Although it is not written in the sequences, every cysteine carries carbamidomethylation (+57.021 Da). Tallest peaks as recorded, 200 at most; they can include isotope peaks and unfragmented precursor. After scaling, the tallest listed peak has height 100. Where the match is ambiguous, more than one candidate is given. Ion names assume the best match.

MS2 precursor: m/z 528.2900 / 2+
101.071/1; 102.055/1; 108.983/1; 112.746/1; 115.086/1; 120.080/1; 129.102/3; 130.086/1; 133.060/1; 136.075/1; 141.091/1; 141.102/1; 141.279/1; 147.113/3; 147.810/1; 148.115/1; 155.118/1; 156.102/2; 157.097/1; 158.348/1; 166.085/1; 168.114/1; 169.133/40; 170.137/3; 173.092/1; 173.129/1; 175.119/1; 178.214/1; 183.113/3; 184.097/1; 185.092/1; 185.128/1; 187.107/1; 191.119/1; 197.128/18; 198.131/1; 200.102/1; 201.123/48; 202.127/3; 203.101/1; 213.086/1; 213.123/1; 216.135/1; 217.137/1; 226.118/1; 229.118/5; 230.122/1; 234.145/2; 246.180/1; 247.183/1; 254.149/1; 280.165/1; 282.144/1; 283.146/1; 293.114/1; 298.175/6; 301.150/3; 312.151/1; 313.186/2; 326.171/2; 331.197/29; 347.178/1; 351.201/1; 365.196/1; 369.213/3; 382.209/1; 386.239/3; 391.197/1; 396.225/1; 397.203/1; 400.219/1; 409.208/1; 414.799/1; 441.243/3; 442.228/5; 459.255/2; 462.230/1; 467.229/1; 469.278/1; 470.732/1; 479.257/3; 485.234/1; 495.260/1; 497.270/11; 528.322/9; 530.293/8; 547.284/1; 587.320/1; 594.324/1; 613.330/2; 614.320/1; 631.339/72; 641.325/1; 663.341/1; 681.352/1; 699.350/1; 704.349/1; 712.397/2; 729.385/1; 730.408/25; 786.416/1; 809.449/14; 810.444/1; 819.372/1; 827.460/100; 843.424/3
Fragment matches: 147.113 (y1 +K), 234.145 (y2 +S), 331.197 (y3 +P), 459.255 (y4 +Q), 530.293 (y5 +A), 631.339 (y6 +T), 730.408 (y7 +V), 827.460 (y8 +P), 229.118 (b2 +DI), 326.171 (b3 +P), 129.102 (y1-H2O), 130.086 (y1-NH3), 216.135 (y2-H2O), 313.186 (y3-H2O), 441.243 (y4-H2O), 442.228 (y4-NH3), 613.330 (y6-H2O), 712.397 (y7-H2O), 809.449 (y8-H2O), 201.123 (a2), 298.175 (a3), 157.097 (int(PS-CO)), 169.133 (int(PV-CO)), 173.092 (int(TA)), 185.092 (int(PS)), 197.128 (int(PV)), 200.102 (int(AQ)), 226.118 (int(QP)), 301.150 (int(TAQ)), 369.213 (int(PVTA)), 400.219 (int(VTAQ)), 497.270 (int(PVTAQ)), 594.324 (int(PVTAQP)), 101.071 (imm(Q)), 148.115 (y1 iso1), 170.137 (int(PV-CO) iso1), 198.131 (int(PV) iso1), 202.127 (a2 iso1), 230.122 (b2 iso1)
Top hit: DIPVTAQPSK
Est. probability: 0.99
Modified residues: none | Elemental formula: C46H78N12O16 | Bond coverage: 8 of 9 | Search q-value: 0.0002 | Observed mass: 1054.565 Da | Order not shown by the fragments: D1-I2

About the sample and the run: Digest: trypsin. Recorded on Orbitrap Fusion Lumos.